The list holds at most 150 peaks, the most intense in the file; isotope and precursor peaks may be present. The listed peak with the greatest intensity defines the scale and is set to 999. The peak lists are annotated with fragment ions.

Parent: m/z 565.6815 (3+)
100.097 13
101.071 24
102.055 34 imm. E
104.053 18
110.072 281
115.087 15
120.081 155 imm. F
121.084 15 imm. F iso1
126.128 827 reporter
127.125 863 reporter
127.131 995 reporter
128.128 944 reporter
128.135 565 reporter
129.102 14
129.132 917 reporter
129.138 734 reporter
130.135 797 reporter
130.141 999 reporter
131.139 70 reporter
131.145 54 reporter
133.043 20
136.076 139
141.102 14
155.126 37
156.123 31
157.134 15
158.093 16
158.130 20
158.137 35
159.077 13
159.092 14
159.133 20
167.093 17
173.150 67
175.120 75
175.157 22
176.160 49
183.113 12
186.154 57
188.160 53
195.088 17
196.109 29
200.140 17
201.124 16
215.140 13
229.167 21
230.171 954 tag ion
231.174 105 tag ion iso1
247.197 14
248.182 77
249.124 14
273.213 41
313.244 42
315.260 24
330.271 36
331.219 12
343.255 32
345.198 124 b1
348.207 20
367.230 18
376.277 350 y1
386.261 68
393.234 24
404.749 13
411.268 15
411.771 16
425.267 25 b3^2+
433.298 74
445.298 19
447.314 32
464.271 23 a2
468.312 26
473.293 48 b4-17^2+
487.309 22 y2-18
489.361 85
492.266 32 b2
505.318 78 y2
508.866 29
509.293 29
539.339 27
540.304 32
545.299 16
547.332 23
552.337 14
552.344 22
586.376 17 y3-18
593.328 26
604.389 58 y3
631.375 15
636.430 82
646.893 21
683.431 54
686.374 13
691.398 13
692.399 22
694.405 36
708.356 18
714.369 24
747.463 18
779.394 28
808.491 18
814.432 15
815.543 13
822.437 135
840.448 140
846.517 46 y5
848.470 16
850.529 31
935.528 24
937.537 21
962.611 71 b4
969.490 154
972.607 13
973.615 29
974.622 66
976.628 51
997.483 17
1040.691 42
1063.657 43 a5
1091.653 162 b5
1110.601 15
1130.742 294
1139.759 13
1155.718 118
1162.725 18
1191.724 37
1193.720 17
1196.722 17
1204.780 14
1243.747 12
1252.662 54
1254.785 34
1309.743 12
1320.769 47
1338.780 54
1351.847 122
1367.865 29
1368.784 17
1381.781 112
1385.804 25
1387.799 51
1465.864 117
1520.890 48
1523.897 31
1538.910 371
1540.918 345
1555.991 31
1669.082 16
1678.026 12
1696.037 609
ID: [TMT6plex]-DFK[TMT6plex]LEVEK[TMT6plex]
Est. probability: 99%
Also possible: none found
Mods: a TMT 6/10/11-plex tag on the N-terminus, a TMT 6/10/11-plex tag on K3 and a TMT 6/10/11-plex tag on K8
Error: +0.2 ppm
Backbone bonds with an ion: 7 of 7
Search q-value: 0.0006
From protein: Filamin A-interacting protein 1-like (FILIP1L, Q4L180)
Location: 412-419
Order not shown by the fragments: none

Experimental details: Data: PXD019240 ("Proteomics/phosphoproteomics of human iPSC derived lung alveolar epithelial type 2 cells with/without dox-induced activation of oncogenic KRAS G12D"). The biological source of the sample is Homo sapiens. Recorded for this sample: strain: iPSC line with NKX2-1 GFP and SFTPC tdTomato reporters; material: iPSC-derived alveolar epithelial type 2 cells; genotype: doxycycline-inducible KRAS G12D in AAVS1; extract: whole proteome; tmt mix: doxycycline vs vehicle. Digestion of the proteins employed trypsin. Recorded on Q Exactive HF-X. Processing: isotope clusters collapsed and converted to charge 1; other peaks left as measured.